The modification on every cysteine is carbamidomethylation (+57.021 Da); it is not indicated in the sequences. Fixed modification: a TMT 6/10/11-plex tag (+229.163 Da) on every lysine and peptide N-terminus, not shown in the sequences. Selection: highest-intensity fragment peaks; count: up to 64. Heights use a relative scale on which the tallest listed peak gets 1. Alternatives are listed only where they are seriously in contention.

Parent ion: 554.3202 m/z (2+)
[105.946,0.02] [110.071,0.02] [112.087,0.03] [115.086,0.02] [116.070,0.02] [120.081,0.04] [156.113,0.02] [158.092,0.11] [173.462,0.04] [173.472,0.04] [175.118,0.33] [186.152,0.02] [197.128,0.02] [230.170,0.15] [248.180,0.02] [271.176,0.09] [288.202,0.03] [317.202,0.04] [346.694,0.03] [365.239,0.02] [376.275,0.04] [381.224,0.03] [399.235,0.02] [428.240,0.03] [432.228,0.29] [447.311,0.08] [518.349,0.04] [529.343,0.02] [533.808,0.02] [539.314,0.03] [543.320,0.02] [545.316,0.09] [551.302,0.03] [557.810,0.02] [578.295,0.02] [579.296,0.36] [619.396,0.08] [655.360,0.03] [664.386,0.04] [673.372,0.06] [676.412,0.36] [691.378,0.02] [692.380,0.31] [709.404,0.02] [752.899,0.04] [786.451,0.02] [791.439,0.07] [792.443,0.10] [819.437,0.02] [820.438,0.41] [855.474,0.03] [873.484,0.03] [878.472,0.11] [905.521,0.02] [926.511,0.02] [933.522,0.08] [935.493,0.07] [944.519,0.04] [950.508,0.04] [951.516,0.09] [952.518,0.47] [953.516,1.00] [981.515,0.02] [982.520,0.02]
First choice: SDFLQLR
How sure: 99%
Precursor error: -2.6 ppm; Bonds covered: 6 of 6; Protein match: ATP-grasp domain-containing protein (CTHT_0064190, G0SEL7); Residues: 155-161; Protein's organism: Chaetomium thermophilum; Order taken from the database: none
Fragment assignments:
820.438  b5
579.296  b3
676.412  y5
175.118  y1
692.380  b4
432.228  b2
230.170  intact tag
158.092  y1-NH3
792.443  a5
271.176  y2-NH3
545.316  precursor-H2O(2+)
933.522  b6
791.439  y6
664.386  a4
317.202  b1
120.081  Imm-F
288.202  y2
551.302  a3
112.087  Imm-R-NH3
529.343  y4
905.521  a6
399.235  y3-NH3

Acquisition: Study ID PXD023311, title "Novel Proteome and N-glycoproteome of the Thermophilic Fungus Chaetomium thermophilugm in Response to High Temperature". organism=Thermochaetoides thermophila. The sample: strain: CGMCC 3.17990; material: mycelium; medium: CCM medium; time: 3 days growth; temperature: 30, 50 and 55 °C mixed in one TMT set; fraction: 14. Protease: trypsin. The measurements used Q Exactive Plus as the mass spectrometer and HCD for fragmentation.